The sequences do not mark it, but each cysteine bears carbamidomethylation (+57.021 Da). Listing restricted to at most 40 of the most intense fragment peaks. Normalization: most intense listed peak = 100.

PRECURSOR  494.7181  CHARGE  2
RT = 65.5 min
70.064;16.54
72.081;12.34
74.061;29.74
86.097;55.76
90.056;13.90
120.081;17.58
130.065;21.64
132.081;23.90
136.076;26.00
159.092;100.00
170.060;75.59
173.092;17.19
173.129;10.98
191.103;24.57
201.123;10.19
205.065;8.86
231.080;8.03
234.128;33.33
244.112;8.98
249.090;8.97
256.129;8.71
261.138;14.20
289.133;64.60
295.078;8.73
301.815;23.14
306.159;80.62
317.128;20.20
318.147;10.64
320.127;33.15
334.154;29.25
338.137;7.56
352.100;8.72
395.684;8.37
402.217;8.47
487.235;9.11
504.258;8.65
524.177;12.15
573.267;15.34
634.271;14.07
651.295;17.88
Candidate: WFLGM(+15.99)M(+15.99)TA
P(correct): 99%
Mods: oxidation on M5 and oxidation on M6; Elemental formula: C45H65N9O12S2; Share of listed intensity explained: 54%; Bonds covered: 5 of 7; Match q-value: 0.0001; Protein's organism: Sordaria macrospora; Precursor neutral mass: 987.422 Da; Order taken from the database: W1-F2, L3-G4
Fragment assignments:
70.064;16.54 (?)
72.081;12.34 (?)
74.061;29.74 (imm. T)
86.097;55.76 (imm. L/I)
90.056;13.90 (y1)
120.081;17.58 (imm. F)
130.065;21.64 (?)
132.081;23.90 (?)
136.076;26.00 (?)
159.092;100.00 (imm. W)
170.060;75.59 (?)
173.092;17.19 (y2-H2O)
173.129;10.98 (?)
191.103;24.57 (y2)
201.123;10.19 (?)
205.065;8.86 (int. GM(+15.99))
231.080;8.03 (int. M(+15.99)T-H2O)
234.128;33.33 (?)
244.112;8.98 (?)
249.090;8.97 (int. M(+15.99)T)
256.129;8.71 (?)
261.138;14.20 (?)
289.133;64.60 (?)
295.078;8.73 (int. M(+15.99)M(+15.99))
301.815;23.14 (?)
306.159;80.62 (a2)
317.128;20.20 (?)
318.147;10.64 (int. LGM(+15.99))
320.127;33.15 (y3-H2O)
334.154;29.25 (b2)
338.137;7.56 (y3)
352.100;8.72 (int. GM(+15.99)M(+15.99))
395.684;8.37 (?)
402.217;8.47 (?)
487.235;9.11 (?)
504.258;8.65 (b4)
524.177;12.15 (y5-H2O)
573.267;15.34 (?)
634.271;14.07 (?)
651.295;17.88 (b5)

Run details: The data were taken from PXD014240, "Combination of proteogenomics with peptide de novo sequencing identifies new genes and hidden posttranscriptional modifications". The sample was sourced from Sordaria macrospora. Conditions of this sample: strain: R19027 (wild type); genotype: wild type; genome: PRJNA391581; material: mycelium; time: 7 days; medium: BMM liquid medium; method: trypsin digestion, pH 8. The protease here was trypsin.